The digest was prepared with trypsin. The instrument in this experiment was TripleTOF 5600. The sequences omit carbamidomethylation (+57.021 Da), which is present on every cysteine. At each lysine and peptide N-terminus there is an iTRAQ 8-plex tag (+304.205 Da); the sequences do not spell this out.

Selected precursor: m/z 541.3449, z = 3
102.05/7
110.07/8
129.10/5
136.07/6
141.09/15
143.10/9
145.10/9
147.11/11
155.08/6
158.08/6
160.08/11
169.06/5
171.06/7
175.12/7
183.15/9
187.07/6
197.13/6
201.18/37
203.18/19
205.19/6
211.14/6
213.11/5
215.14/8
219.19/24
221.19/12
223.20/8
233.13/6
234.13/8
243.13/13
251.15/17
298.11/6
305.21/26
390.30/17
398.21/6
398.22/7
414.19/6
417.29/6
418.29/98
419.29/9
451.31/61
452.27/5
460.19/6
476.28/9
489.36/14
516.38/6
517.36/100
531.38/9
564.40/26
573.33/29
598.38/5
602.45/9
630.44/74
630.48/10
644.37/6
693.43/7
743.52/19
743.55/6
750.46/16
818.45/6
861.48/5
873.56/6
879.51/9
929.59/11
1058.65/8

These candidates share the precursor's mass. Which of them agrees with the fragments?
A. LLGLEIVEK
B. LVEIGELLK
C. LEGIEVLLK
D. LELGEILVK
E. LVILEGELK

Best fit: E

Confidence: confident
Assigned peaks:
* 102.05 = imm E
* 169.06 = EG-H2O internal
* 187.07 = EG internal
* 305.21 = whole tag
* 390.30 = a1
* 418.29 = b1
* 451.31 = y1
* 489.36 = a2
* 517.36 = b2
* 564.40 = y2
* 602.45 = a3
* 630.44 = b3
* 693.43 = y3
* 743.52 = b4
* 750.46 = y4
* 861.48 = y5-H2O
* 879.51 = y5
* 929.59 = b6
* 1058.65 = b7